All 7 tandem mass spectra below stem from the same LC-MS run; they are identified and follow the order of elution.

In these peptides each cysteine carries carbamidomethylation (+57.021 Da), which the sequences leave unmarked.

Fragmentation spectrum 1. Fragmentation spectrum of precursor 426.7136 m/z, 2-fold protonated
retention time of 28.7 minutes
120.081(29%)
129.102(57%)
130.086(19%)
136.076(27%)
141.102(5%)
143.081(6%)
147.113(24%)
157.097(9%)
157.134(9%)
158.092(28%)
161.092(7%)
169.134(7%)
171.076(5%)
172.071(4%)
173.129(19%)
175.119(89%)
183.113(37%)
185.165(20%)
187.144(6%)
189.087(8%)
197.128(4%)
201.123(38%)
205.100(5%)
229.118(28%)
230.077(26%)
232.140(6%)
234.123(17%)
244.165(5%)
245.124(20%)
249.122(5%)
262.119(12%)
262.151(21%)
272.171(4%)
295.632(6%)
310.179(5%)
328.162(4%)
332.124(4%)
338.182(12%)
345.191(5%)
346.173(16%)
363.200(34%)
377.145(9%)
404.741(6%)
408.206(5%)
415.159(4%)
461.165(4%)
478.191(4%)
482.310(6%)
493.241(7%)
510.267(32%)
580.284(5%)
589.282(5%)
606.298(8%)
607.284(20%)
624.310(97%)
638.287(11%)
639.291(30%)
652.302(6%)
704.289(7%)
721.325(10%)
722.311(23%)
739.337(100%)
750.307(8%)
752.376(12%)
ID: IDNFTSR
Confidence: 99%
Monoisotopic mass: 851.4137 Da
Matched intensity: 63%
Ion assignments: 175.119 y1; 262.151 y2; 363.200 y3; 510.267 y4; 624.310 y5; 739.337 y6; 229.118 b2; 158.092 y1-17; 245.124 y2-17; 345.191 y3-18; 346.173 y3-17; 493.241 y4-17; 606.298 y5-18; 607.284 y5-17; 721.325 y6-18; 722.311 y6-17; 201.123 a2; 161.092 int TS-28; 171.076 int TS-18; 189.087 int TS; 230.077 int DN; 234.123 int NF-28; 249.122 int FT; 262.119 int NF; 377.145 int DNF; 478.191 int DNFT; 120.081 Imm-F

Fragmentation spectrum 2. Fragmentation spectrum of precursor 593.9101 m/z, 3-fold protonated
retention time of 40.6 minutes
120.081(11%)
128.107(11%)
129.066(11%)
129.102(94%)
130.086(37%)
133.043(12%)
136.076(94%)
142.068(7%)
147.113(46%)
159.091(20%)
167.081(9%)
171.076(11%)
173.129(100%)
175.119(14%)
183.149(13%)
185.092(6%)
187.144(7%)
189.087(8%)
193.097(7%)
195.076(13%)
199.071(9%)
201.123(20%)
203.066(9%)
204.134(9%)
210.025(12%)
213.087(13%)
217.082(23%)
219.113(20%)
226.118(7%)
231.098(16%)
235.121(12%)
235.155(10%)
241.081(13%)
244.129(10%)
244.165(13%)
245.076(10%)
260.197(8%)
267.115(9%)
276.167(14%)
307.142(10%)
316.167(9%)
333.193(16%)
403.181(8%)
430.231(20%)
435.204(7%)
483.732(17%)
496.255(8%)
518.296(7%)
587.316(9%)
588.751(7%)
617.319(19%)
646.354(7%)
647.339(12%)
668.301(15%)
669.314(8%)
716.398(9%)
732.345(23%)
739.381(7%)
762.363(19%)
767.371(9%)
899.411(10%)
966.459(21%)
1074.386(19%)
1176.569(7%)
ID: EETDEGGYCDKYWK
Confidence: 90%
Monoisotopic mass: 1778.7094 Da
Matched intensity: 36%
Ion assignments: 147.113 y1; 333.193 y2; 496.255 y3; 739.381 y5; 899.411 y6; 129.102 y1-18; 130.086 y1-17; 316.167 y2-17; 241.081 b2-18; 231.098 a2; 133.043 Imm-C(cam); 136.076 Imm-Y; 159.091 Imm-W

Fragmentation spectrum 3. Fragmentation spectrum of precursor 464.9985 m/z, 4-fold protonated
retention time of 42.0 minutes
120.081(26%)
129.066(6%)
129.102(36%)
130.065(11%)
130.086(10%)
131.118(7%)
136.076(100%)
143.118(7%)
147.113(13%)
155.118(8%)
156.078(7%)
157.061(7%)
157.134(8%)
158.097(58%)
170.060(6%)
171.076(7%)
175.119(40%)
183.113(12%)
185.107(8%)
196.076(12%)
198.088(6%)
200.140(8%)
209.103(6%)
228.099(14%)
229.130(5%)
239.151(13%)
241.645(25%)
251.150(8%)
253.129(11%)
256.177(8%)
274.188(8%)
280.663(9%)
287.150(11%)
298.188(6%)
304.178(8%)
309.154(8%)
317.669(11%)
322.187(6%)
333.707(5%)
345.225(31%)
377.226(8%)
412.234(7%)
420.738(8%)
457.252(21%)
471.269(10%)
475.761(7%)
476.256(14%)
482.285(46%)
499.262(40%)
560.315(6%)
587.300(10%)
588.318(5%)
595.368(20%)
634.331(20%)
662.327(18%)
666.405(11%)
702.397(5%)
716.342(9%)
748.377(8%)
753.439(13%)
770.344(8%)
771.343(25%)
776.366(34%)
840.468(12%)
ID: VRENYNIQSSALHAVR
Confidence: 99%
Monoisotopic mass: 1855.9653 Da
Matched intensity: 57%
Ion assignments: 175.119 y1; 274.188 y2; 345.225 y3; 482.285 y4; 241.645 y4^2; 595.368 y5; 298.188 y5^2; 666.405 y6; 333.707 y6^2; 753.439 y7; 377.226 y7^2; 840.468 y8; 420.738 y8^2; 256.177 b2; 499.262 b4; 662.327 b5; 776.366 b6; 475.761 y9-18^2; 476.256 y9-17^2; 239.151 b2-17; 120.081 b2-17^2; 748.377 b13-17^2; 471.269 a4; 634.331 a5; 209.103 int HA; 251.150 int LH; 322.187 int ALH; 136.076 Imm-Y

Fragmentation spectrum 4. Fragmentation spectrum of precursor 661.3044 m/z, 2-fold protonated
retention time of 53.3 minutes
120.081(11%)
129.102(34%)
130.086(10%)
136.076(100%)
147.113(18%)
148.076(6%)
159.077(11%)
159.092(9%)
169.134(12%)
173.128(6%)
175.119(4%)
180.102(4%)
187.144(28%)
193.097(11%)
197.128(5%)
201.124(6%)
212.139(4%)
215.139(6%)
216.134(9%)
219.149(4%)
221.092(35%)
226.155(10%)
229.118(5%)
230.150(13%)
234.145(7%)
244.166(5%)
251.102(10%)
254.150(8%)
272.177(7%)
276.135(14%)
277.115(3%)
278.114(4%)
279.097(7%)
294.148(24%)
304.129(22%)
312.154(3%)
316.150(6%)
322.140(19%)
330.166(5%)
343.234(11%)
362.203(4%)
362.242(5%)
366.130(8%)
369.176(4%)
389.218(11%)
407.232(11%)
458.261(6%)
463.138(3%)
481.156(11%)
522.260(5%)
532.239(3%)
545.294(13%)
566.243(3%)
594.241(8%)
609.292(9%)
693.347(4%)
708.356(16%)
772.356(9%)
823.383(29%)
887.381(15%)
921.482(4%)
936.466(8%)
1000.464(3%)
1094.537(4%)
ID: YGTIDYSDLM[Oxidation]K
Confidence: 99%
Monoisotopic mass: 1320.5908 Da
Matched intensity: 76%
Ion assignments: 147.113 y1; 294.148 y2; 407.232 y3; 522.260 y4; 609.292 y5; 772.356 y6; 887.381 y7; 1000.464 y8; 221.092 b2; 322.140 b3; 129.102 y1-18; 130.086 y1-17; 230.150 y2-64; 343.234 y3-64; 458.261 y4-64; 545.294 y5-64; 708.356 y6-64; 823.383 y7-64; 936.466 y8-64; 1094.537 y10-64; 304.129 b3-18; 532.239 b5-18; 193.097 a2; 159.077 int GT; 187.144 int TI-28; 197.128 int TI-18; 201.124 int ID-28; 215.139 int TI; 229.118 int ID; 251.102 int YS; 279.097 int DY; 312.154 int TID-18; 316.150 int SDL; 330.166 int TID; 366.130 int DYS; 481.156 int DYSD; 136.076 Imm-Y

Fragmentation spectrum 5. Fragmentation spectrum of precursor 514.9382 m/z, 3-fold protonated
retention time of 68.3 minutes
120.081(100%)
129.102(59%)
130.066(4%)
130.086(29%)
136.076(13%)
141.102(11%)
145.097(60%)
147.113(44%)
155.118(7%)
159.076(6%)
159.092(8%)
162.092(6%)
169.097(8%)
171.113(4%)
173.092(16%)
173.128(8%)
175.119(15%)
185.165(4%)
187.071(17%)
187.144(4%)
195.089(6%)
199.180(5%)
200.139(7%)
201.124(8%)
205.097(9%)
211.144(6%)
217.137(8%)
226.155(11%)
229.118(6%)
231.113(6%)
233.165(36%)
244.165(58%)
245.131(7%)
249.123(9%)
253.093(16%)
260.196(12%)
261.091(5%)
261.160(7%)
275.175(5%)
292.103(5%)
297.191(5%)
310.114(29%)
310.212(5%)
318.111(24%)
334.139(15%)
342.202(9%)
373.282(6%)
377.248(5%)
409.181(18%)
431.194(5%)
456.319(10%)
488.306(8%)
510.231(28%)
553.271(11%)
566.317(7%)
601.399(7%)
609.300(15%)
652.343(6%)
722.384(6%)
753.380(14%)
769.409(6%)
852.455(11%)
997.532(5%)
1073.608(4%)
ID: LFGEMLVTVGHDPK
Confidence: 99%
Monoisotopic mass: 1541.7912 Da
Matched intensity: 52%
Ion assignments: 147.113 y1; 244.165 y2; 553.271 y5; 652.343 y6; 753.380 y7; 852.455 y8; 261.160 b2; 129.102 y1-18; 130.086 y1-17; 226.155 y2-18; 233.165 a2; 310.114 int GHD; 318.111 int GEM; 334.139 int FGE; 409.181 int VGHD; 431.194 int GEML; 120.081 Imm-F

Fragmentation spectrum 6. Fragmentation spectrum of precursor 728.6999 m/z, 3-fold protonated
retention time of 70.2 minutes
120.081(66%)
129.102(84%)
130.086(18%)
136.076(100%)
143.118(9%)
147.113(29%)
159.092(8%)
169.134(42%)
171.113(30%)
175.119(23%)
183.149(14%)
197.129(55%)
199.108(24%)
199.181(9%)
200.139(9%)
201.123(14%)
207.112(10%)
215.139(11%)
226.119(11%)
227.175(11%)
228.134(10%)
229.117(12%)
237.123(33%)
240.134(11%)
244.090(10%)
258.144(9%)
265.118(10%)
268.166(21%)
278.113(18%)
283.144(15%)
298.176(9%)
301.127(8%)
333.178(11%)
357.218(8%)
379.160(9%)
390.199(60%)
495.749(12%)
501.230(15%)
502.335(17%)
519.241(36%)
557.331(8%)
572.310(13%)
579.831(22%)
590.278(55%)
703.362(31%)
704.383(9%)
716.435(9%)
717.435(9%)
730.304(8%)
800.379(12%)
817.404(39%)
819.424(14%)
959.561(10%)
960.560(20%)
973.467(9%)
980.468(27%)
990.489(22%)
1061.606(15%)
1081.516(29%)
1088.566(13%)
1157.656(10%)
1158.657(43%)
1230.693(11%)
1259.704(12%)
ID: KVELSFDNGLTYNLAEGGEK
Confidence: 99%
Monoisotopic mass: 2183.0746 Da
Matched intensity: 63%
Ion assignments: 147.113 y1; 333.178 y3; 390.199 y4; 519.241 y5; 590.278 y6; 703.362 y7; 817.404 y8; 980.468 y9; 1081.516 y10; 357.218 b3; 557.331 b5; 819.424 b7; 990.489 b9; 495.749 b9^2; 129.102 y1-18; 130.086 y1-17; 258.144 y2-18; 501.230 y5-18; 800.379 y8-17; 973.467 b9-17; 143.118 int GL-28; 171.113 int GL; 200.139 int NL-28; 201.123 int LS; 215.139 int LT; 228.134 int NL; 229.117 int VE; 237.123 int TY-28; 265.118 int TY; 278.113 int YN; 379.160 int TYN; 120.081 Imm-F; 136.076 Imm-Y
Further peaks fit a co-eluting peptide: VPTPTGSVVDLTIR, 2+, precursor 727.91. Ions: 175.119 y1; 197.129 b2; 298.176 b3; 502.335 y4; 716.435 y6; 1157.656 y11

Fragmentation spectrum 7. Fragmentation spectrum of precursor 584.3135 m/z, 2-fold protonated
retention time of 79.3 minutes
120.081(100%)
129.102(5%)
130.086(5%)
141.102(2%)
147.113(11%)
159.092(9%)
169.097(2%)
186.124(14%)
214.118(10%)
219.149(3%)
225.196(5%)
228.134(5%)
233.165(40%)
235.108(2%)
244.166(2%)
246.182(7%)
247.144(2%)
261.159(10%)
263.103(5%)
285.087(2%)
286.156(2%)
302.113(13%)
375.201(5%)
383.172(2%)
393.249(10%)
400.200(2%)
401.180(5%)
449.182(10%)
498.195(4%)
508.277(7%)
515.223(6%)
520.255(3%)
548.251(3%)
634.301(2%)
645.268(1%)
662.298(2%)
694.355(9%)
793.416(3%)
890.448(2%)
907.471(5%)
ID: FLNVWDFVK
Confidence: 99%
Monoisotopic mass: 1166.6124 Da
Matched intensity: 92%
Ion assignments: 147.113 y1; 246.182 y2; 393.249 y3; 508.277 y4; 694.355 y5; 793.416 y6; 907.471 y7; 261.159 b2; 375.201 b3; 129.102 y1-18; 130.086 y1-17; 890.448 y7-17; 233.165 a2; 186.124 int NV-28; 214.118 int NV; 219.149 int FV-28; 228.134 int LN; 235.108 int DF-28; 247.144 int FV; 263.103 int DF; 286.156 int VW; 302.113 int WD; 400.200 int NVW; 401.180 int VWD; 449.182 int WDF; 515.223 int NVWD; 548.251 int VWDF; 120.081 Imm-F; 159.092 Imm-W

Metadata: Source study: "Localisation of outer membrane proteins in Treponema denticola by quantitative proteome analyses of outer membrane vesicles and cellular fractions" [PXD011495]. The sample derives from Treponema denticola ATCC 35405. Digestion was done with trypsin. MS used: Q Exactive.